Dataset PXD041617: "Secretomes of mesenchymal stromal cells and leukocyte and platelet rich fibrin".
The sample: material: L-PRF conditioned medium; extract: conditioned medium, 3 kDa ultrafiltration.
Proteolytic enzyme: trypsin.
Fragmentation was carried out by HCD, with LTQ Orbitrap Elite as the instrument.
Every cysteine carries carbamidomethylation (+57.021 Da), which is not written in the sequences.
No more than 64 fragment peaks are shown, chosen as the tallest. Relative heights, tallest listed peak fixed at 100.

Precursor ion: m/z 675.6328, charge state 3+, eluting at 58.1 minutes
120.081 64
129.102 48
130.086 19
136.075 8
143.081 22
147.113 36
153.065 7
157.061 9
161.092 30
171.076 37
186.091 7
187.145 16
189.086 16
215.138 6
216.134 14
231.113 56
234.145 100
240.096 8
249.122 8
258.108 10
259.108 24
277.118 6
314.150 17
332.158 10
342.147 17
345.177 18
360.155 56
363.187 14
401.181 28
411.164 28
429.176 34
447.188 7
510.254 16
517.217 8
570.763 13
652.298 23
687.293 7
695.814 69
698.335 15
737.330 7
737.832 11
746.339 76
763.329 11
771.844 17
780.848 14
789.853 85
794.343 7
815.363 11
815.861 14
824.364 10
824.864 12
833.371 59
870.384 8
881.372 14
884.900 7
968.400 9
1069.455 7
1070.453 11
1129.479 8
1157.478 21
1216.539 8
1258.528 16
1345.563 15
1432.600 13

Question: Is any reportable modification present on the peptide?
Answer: Yes, record cyclisation to pyroglutamate on the N-terminus.

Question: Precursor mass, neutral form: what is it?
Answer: 2023.877 Da; that is (m/z − 1.00728) times 3.

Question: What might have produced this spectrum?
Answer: (pyro)-QFTSSTSYNRGDSTFESK (99%)

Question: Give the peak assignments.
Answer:
| m/z | ion |
|---|---|
| 120.081 | F immonium |
| 129.102 | y1-H2O+ |
| 130.086 | y1-NH3+ |
| 136.075 | Y immonium |
| 147.113 | y1+ |
| 161.092 | int TS-CO |
| 171.076 | int TS-H2O |
| 189.086 | int TS |
| 216.134 | y2-H2O+ |
| 231.113 | a2+ |
| 234.145 | y2+ |
| 249.122 | int FT |
| 259.108 | b2+ |
| 277.118 | int FE |
| 332.158 | a3+ |
| 342.147 | b3-H2O+ |
| 345.177 | y3-H2O+ |
| 360.155 | b3+ |
| 363.187 | y3+ |
| 429.176 | b4-H2O+ |
| 447.188 | b4+ |
| 510.254 | y4+ |
| 570.763 | y10++ |
| 652.298 | y11++ |
| 695.814 | y12++ |
| 698.335 | y6+ |
| 737.330 | y13-H2O++ |
| 737.832 | y13-NH3++ |
| 746.339 | y13++ |
| 780.848 | y14-H2O++ |
| 789.853 | y14++ |
| 824.364 | y15-H2O++ |
| 824.864 | y15-NH3++ |
| 833.371 | y15++ |
| 870.384 | y8+ |

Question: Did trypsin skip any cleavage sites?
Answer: Missed after R10; count 1.